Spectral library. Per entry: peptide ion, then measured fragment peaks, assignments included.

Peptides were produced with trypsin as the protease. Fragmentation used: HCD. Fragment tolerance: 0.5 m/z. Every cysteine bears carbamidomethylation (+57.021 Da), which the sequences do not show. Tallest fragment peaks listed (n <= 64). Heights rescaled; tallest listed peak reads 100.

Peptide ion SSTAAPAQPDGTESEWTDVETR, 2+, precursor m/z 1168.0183
169.11   17 / 175.16   9 b2+ or y1+ / 178.08   22 / 186.16   16 / 204.14   4 / 210.02   9 / 240.13   10 / 242.10   7 / 257.14   6 / 258.11   16 b3-H2O+
259.13   5 / 260.10   4 / 262.10   5 / 269.13   6 / 276.15   29 b3+ or y2+ / 284.10   6 / 297.19   56 / 298.20   5 / 299.23   5 / 311.17   9
313.12   5 / 329.14   23 b4-H2O+ / 347.18   12 b4+ / 368.22   7 / 373.15   5 / 382.19   9 / 384.20   5 / 400.26   14 b5-H2O+ / 405.19   6 y3+ / 418.21   9 b5+
504.30   23 y4+ / 505.24   8 y4+ 13C / 619.31   6 y5+ / 698.28   6 / 720.40   9 y6+ / 802.85   5 / 811.79   5 / 866.40   4 y15-H2O++ / 866.93   9 / 906.61   12 y7+
907.54   10 / 1001.60   48 / 1002.58   32 / 1003.58   11 / 1035.42   5 y8+ / 1122.63   20 y9+ / 1123.57   10 y9+ 13C / 1251.61   4 y10+ / 1252.76   5 / 1409.83   25 y12+
1410.81   18 y12+ 13C / 1525.68   5 / 1577.74   4 / 1603.85   9 y14-H2O+ / 1604.91   9 y14-NH3+ / 1621.88   100 y14+ / 1622.91   79 y14+ 13C / 1623.48   5 / 1623.93   18 / 1624.62   5
1733.96   5 / 1918.07   22 y17+ / 1918.99   22 y17+ 13C / 1920.02   11
P(correct): 0.99

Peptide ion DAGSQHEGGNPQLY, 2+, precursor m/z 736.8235
129.12   11 / 134.03   4 / 134.95   4 / 136.07   9 imm Y / 144.04   8 / 147.10   6 / 159.05   11 a2+ / 160.14   26 / 161.04   5 / 175.02   5
176.04   16 / 178.06   100 / 179.07   15 / 180.09   13 / 182.08   9 y1+ / 187.10   10 b2+ / 192.07   5 / 194.06   6 / 195.04   7 / 197.05   4
210.01   60 / 211.05   9 / 212.05   29 / 213.13   7 / 226.15   42 b3-H2O+ / 227.11   7 / 242.06   5 / 244.09   5 b3+ / 246.12   6 / 258.15   4
262.02   8 / 273.06   4 / 294.09   8 / 295.11   10 y2+ / 306.21   4 / 317.23   9 / 344.23   6 / 441.20   4 b5-H2O+ / 460.20   4 / 480.20   6
495.15   7 / 525.75   8 / 526.16   5 / 551.34   6 / 568.26   4 a6+ / 596.29   14 b6+ / 597.30   5 b6+ 13C / 725.33   10 b7+ / 726.43   5 b7+ 13C / 750.40   4
767.36   8 / 821.44   6 b9-H2O+ / 839.40   10 b9+ / 840.40   4 b9+ 13C / 908.41   5 / 909.53   6 / 935.42   4 b10-H2O+ / 936.44   11 b10-NH3+ / 937.57   4 b10-NH3+ 13C / 953.53   51 b10+
954.44   26 b10+ 13C / 1150.52   4 a12+ / 1161.57   5 b12-NH3+ / 1178.53   5 b12+
P(correct): 0.99

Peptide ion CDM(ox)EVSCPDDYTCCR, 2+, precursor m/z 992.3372
175.11   12 y1+ / 178.05   28 / 185.01   12 / 210.09   9 / 213.03   10 / 249.05   7 / 259.08   9 b2-NH3+ / 263.13   8 / 276.08   35 b2+ / 277.12   35
278.07   8 / 318.13   7 y2-NH3+ / 328.14   15 / 335.19   9 y2+ / 359.05   25 / 360.02   11 / 376.19   21 / 392.15   11 / 405.00   7 / 406.12   15 b3-NH3+
423.12   45 b3+ / 424.09   13 b3+ 13C / 470.11   6 / 488.17   13 / 491.20   7 / 495.22   13 y3+ / 524.24   14 a4+ / 534.11   10 / 535.13   10 / 552.24   52 b4+
553.18   20 b4+ 13C / 559.18   8 / 587.21   11 / 596.29   19 y4+ / 597.29   7 y4+ 13C / 605.24   8 / 623.35   13 a5+ / 759.36   62 y5+ / 760.33   36 y5+ 13C / 761.39   14
874.42   20 y6+ / 875.35   17 / 876.40   10 / 989.41   8 y7+ / 1069.49   10 y8-NH3+ / 1070.46   9 / 1086.55   100 y8+ / 1087.51   72 y8+ 13C / 1088.00   7 / 1088.52   38
1089.54   9 / 1229.51   9 y9-NH3+ / 1246.57   15 y9+ / 1247.53   23 / 1248.51   13 / 1316.68   7 y10-NH3+ / 1333.58   48 y10+ / 1334.58   89 / 1335.59   51 / 1336.54   14
1432.68   12 y11+ / 1433.68   21 / 1434.69   9 / 1562.80   11
P(correct): 0.99

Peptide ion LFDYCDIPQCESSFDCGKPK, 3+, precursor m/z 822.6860
160.13   15 / 176.08   15 / 178.08   100 / 179.06   8 / 187.08   12 / 194.03   12 / 199.20   8 / 205.11   11 / 210.01   68 / 211.05   9
212.02   16 / 226.08   33 y2-H2O+ / 233.24   61 a2+ / 234.17   9 / 244.17   32 y2+ / 245.08   9 / 251.12   19 / 261.19   19 b2+ / 262.05   23 / 263.07   11
276.11   44 / 278.10   16 / 279.06   13 / 294.06   10 / 296.10   13 / 346.24   10 / 348.14   9 / 361.16   9 / 376.27   25 b3+ / 377.18   11
386.17   13 / 389.23   12 / 398.08   18 / 416.18   17 / 429.37   10 y4+ / 439.18   29 y11+++ / 440.12   9 / 456.14   8 / 473.18   10 / 515.30   11
524.29   8 / 554.16   19 / 589.38   26 y5+ / 590.34   8 y5+ 13C / 608.27   8 / 704.40   10 y6+ / 761.61   8 / 770.35   36 y13++ / 770.89   27 / 771.41   20
814.38   13 b6+ / 938.59   12 y8+ / 951.47   13 / 1025.56   29 y9+ / 1026.57   15 y9+ 13C / 1154.65   12 y10+ / 1155.57   8 y10+ 13C / 1296.63   13 y11-H2O+ / 1297.62   9 y11-H2O+ 13C / 1314.65   16 y11+
1315.79   12 y11+ 13C / 1539.79   48 y13+ / 1540.82   51 y13+ 13C / 1541.79   20
P(correct): 0.99

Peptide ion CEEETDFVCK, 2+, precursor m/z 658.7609
115.01   9 / 116.08   11 / 120.15   31 imm F / 129.15   20 y1-H2O+ / 130.07   21 y1-NH3+ / 133.09   53 a1+ / 143.10   11 / 143.96   14 / 147.11   18 y1+ / 153.06   12
155.07   8 / 157.06   8 / 160.03   13 / 161.05   16 / 171.06   24 / 176.09   9 / 178.08   67 / 178.99   12 / 199.09   52 / 210.00   54
212.06   20 / 213.08   9 / 217.05   11 / 227.08   16 / 241.12   11 / 244.07   10 / 245.09   14 / 259.06   9 / 260.04   10 / 262.11   95 a2+
263.09   17 / 272.10   13 b2-H2O+ / 273.05   13 / 289.11   19 y2-H2O+ / 290.07   60 b2+ / 291.05   10 / 307.16   100 y2+ / 308.16   12 / 364.12   18 / 401.17   15 b3-H2O+
402.24   10 / 406.19   23 y3+ / 419.17   19 b3+ / 457.14   14 / 475.17   11 / 553.29   23 y4+ / 594.24   11 / 604.30   12 / 622.26   12 / 668.35   19 y5+
700.38   16 / 746.27   15 b6-H2O+ / 769.42   30 y6+ / 770.42   13 y6+ 13C / 886.57   12 / 898.42   10 y7+ / 899.41   9 / 943.56   34 / 1009.51   11 / 1010.56   9
1027.61   25 / 1028.58   14 / 1030.57   36 / 1031.58   21
P(correct): 0.99

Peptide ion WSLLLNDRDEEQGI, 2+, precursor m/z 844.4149
132.09   19 y1+ / 136.12   72 / 143.11   31 / 147.11   15 / 157.07   18 / 159.09   100 / 173.02   17 / 178.09   73 / 185.13   18 / 187.11   25
189.17   15 y2+ / 191.08   53 / 199.18   29 / 201.09   28 / 210.07   30 / 227.19   28 / 228.23   18 / 230.09   31 / 244.17   19 / 246.13   19 a2+
256.05   60 / 257.10   28 / 258.17   26 / 274.18   45 b2+ / 275.14   16 / 299.20   15 y3-H2O+ / 300.19   16 y3-NH3+ / 314.22   17 / 315.17   19 / 322.17   33
323.24   16 / 324.25   15 / 342.28   19 / 343.30   19 / 350.12   21 / 369.21   84 b3-H2O+ / 370.15   30 b3-H2O+ 13C / 387.24   29 b3+ / 388.28   21 / 425.20   16
483.24   18 / 500.26   16 b4+ / 682.43   27 / 683.46   19 / 693.44   26 / 694.36   15 / 846.45   24 y7+ / 849.57   41 / 850.59   37 / 1000.64   16
1058.62   15 y9-NH3+ / 1075.64   39 y9+ / 1076.59   29 y9+ 13C / 1112.57   15 / 1113.62   21 b9+ / 1188.70   79 y10+ / 1189.64   25 y10+ 13C / 1198.73   15 / 1285.74   15 / 1301.75   69 y11+
1302.73   33 y11+ 13C / 1303.75   15 / 1371.75   17 b11+ / 1372.73   15 b11+ 13C
P(correct): 0.99